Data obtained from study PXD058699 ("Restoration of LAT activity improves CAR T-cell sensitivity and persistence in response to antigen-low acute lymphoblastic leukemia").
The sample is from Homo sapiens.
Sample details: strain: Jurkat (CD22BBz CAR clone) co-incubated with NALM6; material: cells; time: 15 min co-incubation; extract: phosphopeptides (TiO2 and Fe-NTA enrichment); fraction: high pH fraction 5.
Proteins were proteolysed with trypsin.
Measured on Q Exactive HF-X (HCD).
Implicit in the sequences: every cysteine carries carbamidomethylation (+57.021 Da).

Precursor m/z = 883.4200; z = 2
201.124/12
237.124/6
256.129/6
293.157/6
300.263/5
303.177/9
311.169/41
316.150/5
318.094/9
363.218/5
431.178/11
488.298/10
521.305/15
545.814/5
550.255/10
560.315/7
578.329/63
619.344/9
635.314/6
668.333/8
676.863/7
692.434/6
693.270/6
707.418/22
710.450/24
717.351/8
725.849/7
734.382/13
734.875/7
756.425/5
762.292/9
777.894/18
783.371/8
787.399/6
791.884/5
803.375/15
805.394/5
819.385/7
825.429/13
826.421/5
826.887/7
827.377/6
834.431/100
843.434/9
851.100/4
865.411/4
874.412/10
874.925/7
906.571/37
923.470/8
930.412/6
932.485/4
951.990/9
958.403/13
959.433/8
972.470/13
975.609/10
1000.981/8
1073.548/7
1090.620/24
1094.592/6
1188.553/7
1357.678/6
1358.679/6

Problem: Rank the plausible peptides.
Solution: LSDDFDS(ph)PVK(+4)GPLCK(+4) [0.99]

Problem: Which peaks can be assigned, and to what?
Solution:
ion	m/z
y2	311.17
y4	521.31
y5	578.33
y6	710.45
y8	906.57
y11²⁺	668.33
y12²⁺	725.85
y13²⁺	783.37
y14²⁺	826.89
b2	201.12
b3	316.15
b4	431.18
b6	693.27
y2-H2O	293.16
y9-H3PO4²⁺	488.30
y10-H3PO4	1090.62
y10-H3PO4²⁺	545.81
y11-H3PO4²⁺	619.34
y12-H3PO4²⁺	676.86
y13-H3PO4²⁺	734.38
y14-H3PO4²⁺	777.89
b7-H3PO4	762.29
parent-H3PO4²⁺	834.43
parent-H2O²⁺	874.41
int. SDD	318.09

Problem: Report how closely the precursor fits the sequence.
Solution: We calculate m/z 883.4195, so the error is +0.5 ppm.

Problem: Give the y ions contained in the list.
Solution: y2, y4, y5, y6, y8, y11, y12, y13 and y14.